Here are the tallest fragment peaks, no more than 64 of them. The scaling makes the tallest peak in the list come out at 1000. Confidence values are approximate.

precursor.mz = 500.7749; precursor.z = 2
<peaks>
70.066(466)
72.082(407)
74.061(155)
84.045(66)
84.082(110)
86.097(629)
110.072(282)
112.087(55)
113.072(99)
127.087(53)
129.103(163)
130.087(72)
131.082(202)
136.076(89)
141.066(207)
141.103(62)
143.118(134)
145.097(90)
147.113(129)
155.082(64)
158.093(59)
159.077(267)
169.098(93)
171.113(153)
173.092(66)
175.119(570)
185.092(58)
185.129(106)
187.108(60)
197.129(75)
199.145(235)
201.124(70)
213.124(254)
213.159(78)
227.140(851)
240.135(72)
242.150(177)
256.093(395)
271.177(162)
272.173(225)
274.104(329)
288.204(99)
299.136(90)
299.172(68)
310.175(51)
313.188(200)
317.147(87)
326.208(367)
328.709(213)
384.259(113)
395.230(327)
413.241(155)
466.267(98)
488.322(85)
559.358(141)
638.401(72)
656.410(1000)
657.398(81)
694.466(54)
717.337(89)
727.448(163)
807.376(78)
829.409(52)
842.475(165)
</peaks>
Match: GTDAPATLVR, probability 98%
Matched intensity: 53% | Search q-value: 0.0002 | Source protein: Ribosomal RNA small subunit methyltransferase C (rsmC, A0ABY3Z1P8) | Position in protein: 62-71 | Precursor neutral mass: 999.535 Da
Peak assignments: 70.07 [immonium P], 72.08 [immonium V], 74.06 [immonium T], 86.10 [immonium L/I], 112.09 [immonium R-NH3], 131.08 [a2+], 141.07 [b2-H2O+], 141.10 [internal AP-CO], 145.10 [internal AT-CO], 155.08 [internal AT-H2O], 158.09 [y1-NH3+], 159.08 [b2+], 169.10 [internal AP], 173.09 [internal AT], 175.12 [y1+], 213.16 [internal LV], 240.14 [internal APA], 256.09 [b3-H2O+], 271.18 [y5-H2O++], 274.10 [b3+], 328.71 [y6++], 488.32 [y4+], 559.36 [y5+], 638.40 [y6-H2O+], 656.41 [y6+], 727.45 [y7+], 842.48 [y8+]

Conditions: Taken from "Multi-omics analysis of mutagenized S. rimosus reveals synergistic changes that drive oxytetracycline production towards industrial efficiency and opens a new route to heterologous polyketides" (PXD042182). Derived from Streptomyces rimosus subsp. rimosus. Sample conditions: material: cells. Digestion of the proteins employed trypsin. Spectra from Q Exactive HF. Where isotope peaks gave a fragment's charge, it was converted to its singly charged m/z.